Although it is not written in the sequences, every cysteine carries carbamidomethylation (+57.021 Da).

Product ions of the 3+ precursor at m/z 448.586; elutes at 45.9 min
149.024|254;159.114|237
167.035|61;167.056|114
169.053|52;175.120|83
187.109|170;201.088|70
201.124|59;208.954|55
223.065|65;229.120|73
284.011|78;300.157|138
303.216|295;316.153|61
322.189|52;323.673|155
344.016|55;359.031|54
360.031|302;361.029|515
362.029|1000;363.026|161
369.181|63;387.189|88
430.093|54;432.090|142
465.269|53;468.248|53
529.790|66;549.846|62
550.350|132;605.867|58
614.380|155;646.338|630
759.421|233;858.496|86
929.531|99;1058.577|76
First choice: VSVEAVLPMDKR [99%]
PTMs: none | Intensity explained: 41% | Backbone bonds with an ion: 8 of 11 | Order taken from the database: V1-S2, P8-D10
Fragment matches:
149.024|254 [?];159.114|237 [a2+]
167.035|61 [?];167.056|114 [?]
169.053|52 [?];175.120|83 [y1+]
187.109|170 [b2+];201.088|70 [?]
201.124|59 [?];208.954|55 [?]
223.065|65 [?];229.120|73 [?]
284.011|78 [?];300.157|138 [internal-VEA]
303.216|295 [y2+];316.153|61 [internal-SVE]
322.189|52 [?];323.673|155 [y5++]
344.016|55 [?];359.031|54 [?]
360.031|302 [?];361.029|515 [?]
362.029|1000 [?];363.026|161 [?]
369.181|63 [?];387.189|88 [internal-SVEA]
430.093|54 [?];432.090|142 [?]
465.269|53 [y8++];468.248|53 [b5-H2O+]
529.790|66 [y9++];549.846|62 [?]
550.350|132 [?];605.867|58 [?]
614.380|155 [?];646.338|630 [y5+]
759.421|233 [y6+];858.496|86 [y7+]
929.531|99 [y8+];1058.577|76 [y9+]

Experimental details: Derived from Homo sapiens. Protease: trypsin. Frag. method: HCD.